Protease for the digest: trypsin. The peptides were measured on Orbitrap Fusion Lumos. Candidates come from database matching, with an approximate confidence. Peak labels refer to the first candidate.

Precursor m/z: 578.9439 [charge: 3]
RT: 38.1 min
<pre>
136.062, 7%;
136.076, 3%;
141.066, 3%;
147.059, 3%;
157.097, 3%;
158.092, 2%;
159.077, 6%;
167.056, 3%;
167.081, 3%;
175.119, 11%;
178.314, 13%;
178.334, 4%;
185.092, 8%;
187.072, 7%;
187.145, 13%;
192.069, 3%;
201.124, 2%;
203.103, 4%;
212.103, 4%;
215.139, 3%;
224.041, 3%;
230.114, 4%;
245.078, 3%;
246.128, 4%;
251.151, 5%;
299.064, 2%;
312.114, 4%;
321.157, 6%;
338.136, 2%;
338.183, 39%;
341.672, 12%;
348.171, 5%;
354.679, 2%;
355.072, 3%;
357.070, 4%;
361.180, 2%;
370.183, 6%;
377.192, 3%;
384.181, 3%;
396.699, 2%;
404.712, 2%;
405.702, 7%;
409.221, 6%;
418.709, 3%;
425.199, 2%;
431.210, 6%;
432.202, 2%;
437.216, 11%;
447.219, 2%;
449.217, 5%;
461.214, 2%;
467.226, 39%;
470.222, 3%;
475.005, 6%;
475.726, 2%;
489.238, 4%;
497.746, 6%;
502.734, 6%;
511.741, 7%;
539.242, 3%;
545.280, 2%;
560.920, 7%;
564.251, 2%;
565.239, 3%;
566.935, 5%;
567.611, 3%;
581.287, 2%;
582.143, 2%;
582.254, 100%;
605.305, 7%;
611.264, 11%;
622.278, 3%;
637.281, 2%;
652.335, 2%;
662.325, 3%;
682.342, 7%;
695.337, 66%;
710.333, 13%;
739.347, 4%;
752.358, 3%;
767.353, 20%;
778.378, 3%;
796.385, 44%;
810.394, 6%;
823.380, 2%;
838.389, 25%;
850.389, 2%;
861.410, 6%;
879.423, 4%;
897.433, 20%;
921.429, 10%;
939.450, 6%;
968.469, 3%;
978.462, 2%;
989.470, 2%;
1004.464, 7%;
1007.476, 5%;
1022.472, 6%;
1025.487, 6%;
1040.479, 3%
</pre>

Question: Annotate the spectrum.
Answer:
175.119 y1 +R
338.183 y2 +Y
467.226 y3 +E
582.254 y4 +D
695.337 y5 +L
348.171 y5²⁺
796.385 y6 +T
897.433 y7 +T
449.217 y7²⁺
968.469 y8 +A
1025.487 y9 +G
187.072 b2 +GE
437.216 b4 +LH
611.264 b5 +C(+71.04)
710.333 b6 +V
767.353 b7 +G
384.181 b7²⁺
838.389 b8 +A
470.222 b9²⁺ +T
1040.479 b10 +T
158.092 y1-NH3
321.157 y2-NH3
778.378 y6-H2O
879.423 y7-H2O
1007.476 y9-H2O
921.429 b9-H2O
461.214 b9-H2O²⁺
1022.472 b10-H2O
511.741 b10-H2O²⁺
159.077 a2
409.221 a4
810.394 a8
157.097 internal VG
185.092 internal TT-H2O
187.145 internal TL-CO
203.103 internal TT
212.103 internal GAT-H2O
215.139 internal TL
230.114 internal GAT
245.078 internal DE
251.151 internal LH
312.114 internal HC(+71.04)
425.199 internal LHC(+71.04)
136.076 imm. Y

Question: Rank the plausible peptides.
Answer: GELHC(+71.04)VGATTLDEYR
Posterior probability: 0.99

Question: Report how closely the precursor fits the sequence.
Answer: The error is +3.2 ppm, given a calculated m/z of 578.9420.

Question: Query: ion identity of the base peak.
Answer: Peak at m/z 582.254, assigned y4: the last 4 residues (DEYR), charge 1+.

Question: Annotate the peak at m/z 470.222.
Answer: m/z 470.222 is labelled b9²⁺, which refers to the first 9 residues (GELHCVGAT), charge 2+.